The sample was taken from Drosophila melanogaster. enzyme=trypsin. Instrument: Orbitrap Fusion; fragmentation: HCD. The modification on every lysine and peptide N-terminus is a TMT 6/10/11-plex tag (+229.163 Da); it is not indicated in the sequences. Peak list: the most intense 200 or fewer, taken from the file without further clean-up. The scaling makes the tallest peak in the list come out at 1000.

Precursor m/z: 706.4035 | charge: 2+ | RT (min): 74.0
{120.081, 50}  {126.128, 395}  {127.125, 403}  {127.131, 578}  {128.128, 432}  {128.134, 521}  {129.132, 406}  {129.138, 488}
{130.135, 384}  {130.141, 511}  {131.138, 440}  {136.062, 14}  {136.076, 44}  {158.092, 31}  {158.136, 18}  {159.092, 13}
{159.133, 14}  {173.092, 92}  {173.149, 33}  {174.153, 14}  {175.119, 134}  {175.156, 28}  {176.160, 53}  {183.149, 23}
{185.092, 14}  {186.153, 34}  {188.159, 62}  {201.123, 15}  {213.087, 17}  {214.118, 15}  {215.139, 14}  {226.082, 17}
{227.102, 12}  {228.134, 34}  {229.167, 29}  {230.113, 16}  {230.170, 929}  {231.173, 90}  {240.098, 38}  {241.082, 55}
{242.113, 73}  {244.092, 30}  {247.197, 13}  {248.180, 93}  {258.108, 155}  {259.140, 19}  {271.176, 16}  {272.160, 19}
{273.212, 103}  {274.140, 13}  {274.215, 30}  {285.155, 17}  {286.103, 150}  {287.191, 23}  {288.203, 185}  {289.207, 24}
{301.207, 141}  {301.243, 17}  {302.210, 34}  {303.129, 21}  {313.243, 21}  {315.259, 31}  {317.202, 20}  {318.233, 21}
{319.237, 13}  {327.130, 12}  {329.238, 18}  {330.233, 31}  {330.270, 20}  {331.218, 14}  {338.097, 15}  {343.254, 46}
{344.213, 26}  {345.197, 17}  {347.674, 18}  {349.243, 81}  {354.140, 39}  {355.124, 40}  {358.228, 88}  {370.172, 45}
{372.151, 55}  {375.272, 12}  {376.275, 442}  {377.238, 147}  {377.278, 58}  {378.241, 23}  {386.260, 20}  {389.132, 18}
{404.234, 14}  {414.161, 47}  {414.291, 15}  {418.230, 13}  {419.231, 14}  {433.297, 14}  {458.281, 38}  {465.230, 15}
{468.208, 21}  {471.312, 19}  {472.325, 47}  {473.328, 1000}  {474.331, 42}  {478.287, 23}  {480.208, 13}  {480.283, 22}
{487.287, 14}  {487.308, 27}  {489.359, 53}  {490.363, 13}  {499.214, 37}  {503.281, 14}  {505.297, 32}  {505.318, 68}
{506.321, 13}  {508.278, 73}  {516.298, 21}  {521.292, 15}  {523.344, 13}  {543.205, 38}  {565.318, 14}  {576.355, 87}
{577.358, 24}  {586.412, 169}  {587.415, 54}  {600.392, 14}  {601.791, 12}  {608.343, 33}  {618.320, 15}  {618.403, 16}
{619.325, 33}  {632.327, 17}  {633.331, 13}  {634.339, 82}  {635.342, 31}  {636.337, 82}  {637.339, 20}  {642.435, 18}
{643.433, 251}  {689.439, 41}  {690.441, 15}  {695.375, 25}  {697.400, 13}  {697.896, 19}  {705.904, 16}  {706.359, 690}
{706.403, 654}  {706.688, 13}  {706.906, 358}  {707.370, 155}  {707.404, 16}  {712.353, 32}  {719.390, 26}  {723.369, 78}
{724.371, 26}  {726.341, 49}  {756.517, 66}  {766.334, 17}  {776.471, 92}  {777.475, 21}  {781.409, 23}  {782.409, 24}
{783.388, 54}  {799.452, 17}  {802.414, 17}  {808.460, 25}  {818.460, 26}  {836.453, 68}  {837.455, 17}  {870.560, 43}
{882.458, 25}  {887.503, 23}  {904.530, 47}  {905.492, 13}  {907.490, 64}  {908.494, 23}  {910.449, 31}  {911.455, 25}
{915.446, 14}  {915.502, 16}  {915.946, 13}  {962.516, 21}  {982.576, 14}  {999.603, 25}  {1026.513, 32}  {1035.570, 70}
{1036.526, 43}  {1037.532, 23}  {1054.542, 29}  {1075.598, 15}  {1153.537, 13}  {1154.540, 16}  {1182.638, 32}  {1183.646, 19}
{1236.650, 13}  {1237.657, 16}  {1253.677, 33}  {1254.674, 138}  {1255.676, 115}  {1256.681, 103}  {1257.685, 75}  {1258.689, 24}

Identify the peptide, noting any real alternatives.
#1 FMQSLAEK, secure, 99%

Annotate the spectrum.
- y1, 376.275
- y2, 505.318
- y3, 576.355
- y4, 689.439
- y5, 776.471
- y6, 904.530
- y7, 1035.570
- b1, 377.238
- b2, 508.278
- b3, 636.337
- b4, 723.369
- b5, 836.453
- b6, 907.490
- b7, 1036.526
- y2-H2O, 487.308
- y6-NH3, 887.503
- b3-H2O, 618.320
- a1, 349.243
- a2, 480.283
- a3, 608.343
- a4, 695.375
- a5, 808.460
- p-H2O²⁺, 697.400
- p-NH3²⁺, 697.896
- p²⁺, 706.403
- internal-SLA, 272.160
- imm F, 120.081
- intact tag, 230.170
- tag reporter, 126.128
- tag reporter, 127.125
- tag reporter, 127.131
- tag reporter, 128.128
- tag reporter, 128.134
- tag reporter, 129.132
- tag reporter, 129.138
- tag reporter, 130.135
- tag reporter, 130.141
- tag reporter, 131.138
- intact tag+i, 231.173
- y1+i, 377.278
- b1+i, 378.241
- y2+i, 506.321
- y3+i, 577.358
- b3+i, 637.339
- y4+i, 690.441
- p²⁺+i, 706.906
- p²⁺+2i, 707.404
- b4+i, 724.371
- y5+i, 777.475
- b5+i, 837.455
- b6+i, 908.494
- b7+i, 1037.532

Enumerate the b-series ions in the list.
b1, b2, b3, b4, b5, b6 and b7.

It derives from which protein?
DNA polymerase epsilon catalytic subunit 1 (PolE1, Q9VCN1), residues 2016 to 2023; number of other genes with the same peptide: 4.